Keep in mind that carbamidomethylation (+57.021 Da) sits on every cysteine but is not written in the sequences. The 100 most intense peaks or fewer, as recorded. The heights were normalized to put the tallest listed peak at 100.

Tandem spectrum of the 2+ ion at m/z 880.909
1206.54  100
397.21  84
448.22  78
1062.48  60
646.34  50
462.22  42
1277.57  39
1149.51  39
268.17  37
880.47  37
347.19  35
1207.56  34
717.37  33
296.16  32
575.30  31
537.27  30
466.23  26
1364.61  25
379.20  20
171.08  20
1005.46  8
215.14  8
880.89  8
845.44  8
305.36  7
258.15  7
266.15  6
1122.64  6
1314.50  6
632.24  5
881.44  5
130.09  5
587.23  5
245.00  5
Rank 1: [Gln->pyro-Glu]-QAITSAGSGCQAALDAEK
Assignment confidence: 0.99
Elemental formula: C71H117N21O29S
Theoretical neutral mass: 1759.8047 Da
Cleavages seen: 13 of 17
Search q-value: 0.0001
Order not fixed by the main ion series: Q1-I3, A16-K18
Explained peaks: 347.19 y3+ | 462.22 y4+ | 575.30 y5+ | 646.34 y6+ | 717.37 y7+ | 845.44 y8+ | 1005.46 y9+ | 1062.48 y10+ | 1149.51 y11+ | 1206.54 y12+ | 1277.57 y13+ | 1364.61 y14+ | 296.16 b3+ | 397.21 b4+ | 130.09 y1-NH3+ | 258.15 y2-H2O+ | 379.20 b4-H2O+ | 466.23 b5-H2O+ | 537.27 b6-H2O+ | 268.17 a3+ | 215.14 int. IT

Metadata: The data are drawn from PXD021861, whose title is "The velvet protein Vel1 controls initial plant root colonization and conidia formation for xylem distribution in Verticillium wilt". The sample material stems from Verticillium dahliae JR2. The sample: strain: JR2; material: mycelium; medium: potato dextrose medium; time: 72 h growth; extract: GFP-Trap affinity pull-down. enzyme=trypsin. Instrument used: Q Exactive HF. Note that fragments of known charge are reported as if singly charged.